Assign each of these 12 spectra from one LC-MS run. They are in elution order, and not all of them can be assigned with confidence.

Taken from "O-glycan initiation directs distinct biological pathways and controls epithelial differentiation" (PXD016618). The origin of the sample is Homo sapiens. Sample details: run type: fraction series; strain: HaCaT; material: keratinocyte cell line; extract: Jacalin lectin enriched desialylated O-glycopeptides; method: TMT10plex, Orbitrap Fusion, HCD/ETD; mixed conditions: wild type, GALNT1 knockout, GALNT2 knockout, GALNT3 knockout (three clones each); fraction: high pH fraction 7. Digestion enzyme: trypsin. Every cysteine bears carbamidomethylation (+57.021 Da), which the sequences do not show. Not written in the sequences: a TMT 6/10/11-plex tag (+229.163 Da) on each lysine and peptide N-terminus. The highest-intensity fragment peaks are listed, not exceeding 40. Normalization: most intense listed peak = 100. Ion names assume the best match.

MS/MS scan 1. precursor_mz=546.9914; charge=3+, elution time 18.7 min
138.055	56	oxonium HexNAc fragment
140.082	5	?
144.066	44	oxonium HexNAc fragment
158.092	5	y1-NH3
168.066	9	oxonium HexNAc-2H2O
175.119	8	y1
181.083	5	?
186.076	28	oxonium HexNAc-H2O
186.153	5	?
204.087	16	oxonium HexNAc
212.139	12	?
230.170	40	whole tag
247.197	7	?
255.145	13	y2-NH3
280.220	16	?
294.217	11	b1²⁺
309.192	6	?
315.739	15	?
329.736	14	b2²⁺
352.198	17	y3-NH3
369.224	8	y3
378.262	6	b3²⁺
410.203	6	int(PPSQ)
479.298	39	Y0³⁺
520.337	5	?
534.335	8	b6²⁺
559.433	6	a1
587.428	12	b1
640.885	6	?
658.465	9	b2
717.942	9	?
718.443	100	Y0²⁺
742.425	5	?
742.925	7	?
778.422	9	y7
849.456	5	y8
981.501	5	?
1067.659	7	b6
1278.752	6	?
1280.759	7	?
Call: KAPPS[Glycan:O-HexNAc1]QPPR (90%)
Elemental formula: C67[13C]8H125N17[15N]2O21; From protein: Contactin-1 (CNTN1, Q12860); Order not shown by the fragments: P4-Q6

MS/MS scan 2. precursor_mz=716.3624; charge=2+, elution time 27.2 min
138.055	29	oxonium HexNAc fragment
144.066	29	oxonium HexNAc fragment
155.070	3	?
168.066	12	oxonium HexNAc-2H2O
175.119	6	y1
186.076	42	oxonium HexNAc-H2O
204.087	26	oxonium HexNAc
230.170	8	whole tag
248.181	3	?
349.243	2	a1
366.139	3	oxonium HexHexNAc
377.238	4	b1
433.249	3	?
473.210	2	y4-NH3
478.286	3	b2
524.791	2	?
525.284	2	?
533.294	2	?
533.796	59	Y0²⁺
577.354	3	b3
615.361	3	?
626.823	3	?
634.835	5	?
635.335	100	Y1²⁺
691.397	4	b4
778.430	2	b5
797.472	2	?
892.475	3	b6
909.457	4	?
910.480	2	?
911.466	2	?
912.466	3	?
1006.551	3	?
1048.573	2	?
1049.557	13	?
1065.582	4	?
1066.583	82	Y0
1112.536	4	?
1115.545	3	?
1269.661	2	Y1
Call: FTVNSNR and O-linked sugar of composition HexNAc1Hex1 (+365.132 Da), position not fixed by the fragments (90%)

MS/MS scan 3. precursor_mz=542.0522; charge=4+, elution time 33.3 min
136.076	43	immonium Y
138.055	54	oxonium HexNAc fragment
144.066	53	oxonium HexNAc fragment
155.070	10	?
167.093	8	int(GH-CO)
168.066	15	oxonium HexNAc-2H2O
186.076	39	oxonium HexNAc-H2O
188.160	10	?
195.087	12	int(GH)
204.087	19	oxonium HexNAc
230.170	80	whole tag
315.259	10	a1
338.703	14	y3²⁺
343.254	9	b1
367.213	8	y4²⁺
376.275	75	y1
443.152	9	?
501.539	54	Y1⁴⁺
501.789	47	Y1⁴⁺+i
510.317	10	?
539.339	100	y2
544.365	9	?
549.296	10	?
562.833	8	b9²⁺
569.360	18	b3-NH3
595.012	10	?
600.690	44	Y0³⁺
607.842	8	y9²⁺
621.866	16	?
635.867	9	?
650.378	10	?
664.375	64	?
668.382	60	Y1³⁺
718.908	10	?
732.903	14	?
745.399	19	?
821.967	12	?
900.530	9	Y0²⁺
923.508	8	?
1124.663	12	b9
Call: ISRPPTSVGHYK with O-linked sugar of composition HexNAc1Hex1 (+365.132 Da) (unlocalised) (90%)

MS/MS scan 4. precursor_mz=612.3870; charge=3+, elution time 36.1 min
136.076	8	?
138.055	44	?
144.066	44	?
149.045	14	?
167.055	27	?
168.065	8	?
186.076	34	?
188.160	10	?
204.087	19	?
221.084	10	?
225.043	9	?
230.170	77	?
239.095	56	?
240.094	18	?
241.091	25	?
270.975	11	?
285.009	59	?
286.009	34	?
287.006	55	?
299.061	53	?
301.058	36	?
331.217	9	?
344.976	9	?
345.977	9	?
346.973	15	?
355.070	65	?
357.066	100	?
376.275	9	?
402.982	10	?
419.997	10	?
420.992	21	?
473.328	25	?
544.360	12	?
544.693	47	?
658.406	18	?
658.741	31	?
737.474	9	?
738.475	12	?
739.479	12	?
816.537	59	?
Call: no peptide assigned

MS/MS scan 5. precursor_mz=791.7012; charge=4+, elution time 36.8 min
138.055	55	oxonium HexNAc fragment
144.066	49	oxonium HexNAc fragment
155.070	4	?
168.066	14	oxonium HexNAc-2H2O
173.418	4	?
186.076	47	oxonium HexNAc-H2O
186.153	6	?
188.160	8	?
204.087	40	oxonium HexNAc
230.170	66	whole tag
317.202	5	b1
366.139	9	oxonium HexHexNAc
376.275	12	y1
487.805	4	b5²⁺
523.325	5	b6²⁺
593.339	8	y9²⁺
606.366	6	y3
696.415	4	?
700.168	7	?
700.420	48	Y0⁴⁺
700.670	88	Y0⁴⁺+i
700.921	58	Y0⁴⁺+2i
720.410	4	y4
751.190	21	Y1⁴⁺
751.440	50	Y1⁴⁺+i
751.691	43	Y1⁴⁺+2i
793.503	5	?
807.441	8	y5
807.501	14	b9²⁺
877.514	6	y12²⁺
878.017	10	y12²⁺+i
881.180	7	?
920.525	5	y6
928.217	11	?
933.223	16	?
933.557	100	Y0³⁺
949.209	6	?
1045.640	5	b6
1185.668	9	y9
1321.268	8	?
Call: SQKATAPNKPPALSNTEK with O-linked sugar of composition HexNAc1Hex1 (+365.132 Da) (unlocalised) (90%)

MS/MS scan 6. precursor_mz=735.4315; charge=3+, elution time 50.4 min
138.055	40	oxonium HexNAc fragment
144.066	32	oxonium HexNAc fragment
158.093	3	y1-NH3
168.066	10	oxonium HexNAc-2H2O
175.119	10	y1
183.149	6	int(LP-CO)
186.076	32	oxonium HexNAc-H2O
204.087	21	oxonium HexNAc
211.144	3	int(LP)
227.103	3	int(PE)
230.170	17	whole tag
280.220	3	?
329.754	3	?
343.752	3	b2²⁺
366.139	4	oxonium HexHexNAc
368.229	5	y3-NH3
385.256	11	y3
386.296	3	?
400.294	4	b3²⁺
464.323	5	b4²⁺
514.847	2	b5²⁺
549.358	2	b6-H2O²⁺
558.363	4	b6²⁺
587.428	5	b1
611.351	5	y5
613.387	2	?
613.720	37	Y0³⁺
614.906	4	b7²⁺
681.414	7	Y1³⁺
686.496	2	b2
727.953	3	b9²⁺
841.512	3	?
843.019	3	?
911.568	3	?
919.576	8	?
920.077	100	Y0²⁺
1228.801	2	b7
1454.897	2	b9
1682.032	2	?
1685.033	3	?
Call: KVLQTSLPEPLR and O-linked sugar of composition HexNAc1Hex1 (+365.132 Da), position not fixed by the fragments (90%)

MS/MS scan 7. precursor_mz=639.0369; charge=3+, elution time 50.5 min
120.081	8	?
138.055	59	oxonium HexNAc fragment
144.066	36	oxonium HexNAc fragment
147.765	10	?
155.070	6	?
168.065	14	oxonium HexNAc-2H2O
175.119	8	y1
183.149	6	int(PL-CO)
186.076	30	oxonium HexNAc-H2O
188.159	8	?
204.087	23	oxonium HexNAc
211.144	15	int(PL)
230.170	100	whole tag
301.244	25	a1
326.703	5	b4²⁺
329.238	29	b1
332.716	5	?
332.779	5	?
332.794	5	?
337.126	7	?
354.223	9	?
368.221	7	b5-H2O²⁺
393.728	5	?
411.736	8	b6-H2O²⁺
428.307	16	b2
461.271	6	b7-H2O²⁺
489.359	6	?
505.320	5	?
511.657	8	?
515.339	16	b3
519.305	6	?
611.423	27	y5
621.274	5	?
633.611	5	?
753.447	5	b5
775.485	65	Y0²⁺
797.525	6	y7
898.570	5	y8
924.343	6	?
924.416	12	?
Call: VVSHTSVPLLLR plus O-linked sugar of composition HexNAc1Hex1 (+365.132 Da), site not determined (90%)

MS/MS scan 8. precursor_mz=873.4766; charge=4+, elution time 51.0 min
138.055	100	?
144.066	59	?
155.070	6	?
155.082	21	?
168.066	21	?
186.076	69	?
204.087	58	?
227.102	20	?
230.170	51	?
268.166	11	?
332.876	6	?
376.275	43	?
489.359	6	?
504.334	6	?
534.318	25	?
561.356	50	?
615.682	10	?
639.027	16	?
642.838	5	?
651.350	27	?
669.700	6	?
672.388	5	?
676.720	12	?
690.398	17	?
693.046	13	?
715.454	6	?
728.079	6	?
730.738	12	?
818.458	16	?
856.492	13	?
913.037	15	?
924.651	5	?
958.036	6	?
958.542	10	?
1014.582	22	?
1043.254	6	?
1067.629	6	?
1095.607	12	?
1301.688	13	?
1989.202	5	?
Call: no reliable match

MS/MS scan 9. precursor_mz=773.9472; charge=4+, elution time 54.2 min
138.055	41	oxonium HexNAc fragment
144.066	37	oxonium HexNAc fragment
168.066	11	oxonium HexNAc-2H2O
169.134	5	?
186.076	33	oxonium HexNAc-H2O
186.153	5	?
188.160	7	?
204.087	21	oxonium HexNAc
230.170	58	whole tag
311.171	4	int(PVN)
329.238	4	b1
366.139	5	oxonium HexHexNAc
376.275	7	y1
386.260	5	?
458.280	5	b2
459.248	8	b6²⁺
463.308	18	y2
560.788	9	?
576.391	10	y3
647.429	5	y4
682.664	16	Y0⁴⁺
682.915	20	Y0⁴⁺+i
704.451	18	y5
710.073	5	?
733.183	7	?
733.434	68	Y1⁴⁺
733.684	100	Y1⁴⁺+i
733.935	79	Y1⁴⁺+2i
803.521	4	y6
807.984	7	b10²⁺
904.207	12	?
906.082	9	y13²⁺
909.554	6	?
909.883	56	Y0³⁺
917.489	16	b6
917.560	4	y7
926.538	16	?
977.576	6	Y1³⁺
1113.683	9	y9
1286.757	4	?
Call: VERSTDQVIKPVNVGALSK with O-linked sugar of composition HexNAc1Hex1 (+365.132 Da); the site is not settled (90%)

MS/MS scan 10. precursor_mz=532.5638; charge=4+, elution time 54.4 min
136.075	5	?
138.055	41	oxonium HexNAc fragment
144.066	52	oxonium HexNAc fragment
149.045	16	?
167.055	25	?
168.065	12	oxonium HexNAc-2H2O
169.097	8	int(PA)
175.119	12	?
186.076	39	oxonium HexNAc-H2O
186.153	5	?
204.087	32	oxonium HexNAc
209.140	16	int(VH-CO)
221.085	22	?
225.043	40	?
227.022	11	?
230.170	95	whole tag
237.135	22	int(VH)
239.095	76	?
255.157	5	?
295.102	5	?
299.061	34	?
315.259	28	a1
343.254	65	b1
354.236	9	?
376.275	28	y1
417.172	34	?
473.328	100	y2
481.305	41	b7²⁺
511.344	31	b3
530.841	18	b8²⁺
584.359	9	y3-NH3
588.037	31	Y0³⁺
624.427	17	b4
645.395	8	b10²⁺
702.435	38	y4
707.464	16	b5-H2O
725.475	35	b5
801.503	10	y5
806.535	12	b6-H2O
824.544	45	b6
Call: LPALTVHVTQPK, carrying O-linked sugar of composition HexNAc1Hex1 (+365.132 Da) at an undetermined site (90%)

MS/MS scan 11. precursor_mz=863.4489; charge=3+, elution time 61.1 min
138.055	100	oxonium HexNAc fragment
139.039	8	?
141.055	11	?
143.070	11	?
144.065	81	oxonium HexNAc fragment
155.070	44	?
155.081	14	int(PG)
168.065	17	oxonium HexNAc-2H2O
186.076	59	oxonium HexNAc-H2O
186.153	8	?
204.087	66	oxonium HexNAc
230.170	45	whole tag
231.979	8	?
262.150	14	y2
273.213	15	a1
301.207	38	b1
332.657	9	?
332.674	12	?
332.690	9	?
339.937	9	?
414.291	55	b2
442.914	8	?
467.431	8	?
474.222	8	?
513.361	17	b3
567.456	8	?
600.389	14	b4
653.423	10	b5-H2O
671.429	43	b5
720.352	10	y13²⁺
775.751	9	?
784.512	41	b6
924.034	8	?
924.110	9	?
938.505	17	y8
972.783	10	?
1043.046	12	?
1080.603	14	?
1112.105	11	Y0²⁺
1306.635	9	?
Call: ALVSALPGM[Oxidation]EAPLSHLESR, carrying O-linked sugar of composition HexNAc1Hex1 (+365.132 Da) at an undetermined site (90%)

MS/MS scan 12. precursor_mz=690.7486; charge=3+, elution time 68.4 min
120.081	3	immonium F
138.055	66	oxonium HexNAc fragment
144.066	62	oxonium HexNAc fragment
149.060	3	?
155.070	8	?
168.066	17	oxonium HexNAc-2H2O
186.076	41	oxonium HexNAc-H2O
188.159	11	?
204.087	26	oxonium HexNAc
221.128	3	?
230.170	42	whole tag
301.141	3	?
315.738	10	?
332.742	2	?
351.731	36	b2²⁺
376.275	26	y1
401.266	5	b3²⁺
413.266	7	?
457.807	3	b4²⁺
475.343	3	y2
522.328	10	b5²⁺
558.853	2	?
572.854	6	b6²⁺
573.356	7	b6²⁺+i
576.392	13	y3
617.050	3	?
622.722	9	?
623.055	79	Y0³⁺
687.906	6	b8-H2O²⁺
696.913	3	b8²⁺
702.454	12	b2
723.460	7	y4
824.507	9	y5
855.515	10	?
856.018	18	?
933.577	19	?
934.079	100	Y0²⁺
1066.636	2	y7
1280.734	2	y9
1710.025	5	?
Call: KDVLETFTVK and O-linked sugar of composition HexNAc1 (+203.079 Da), position not fixed by the fragments (90%)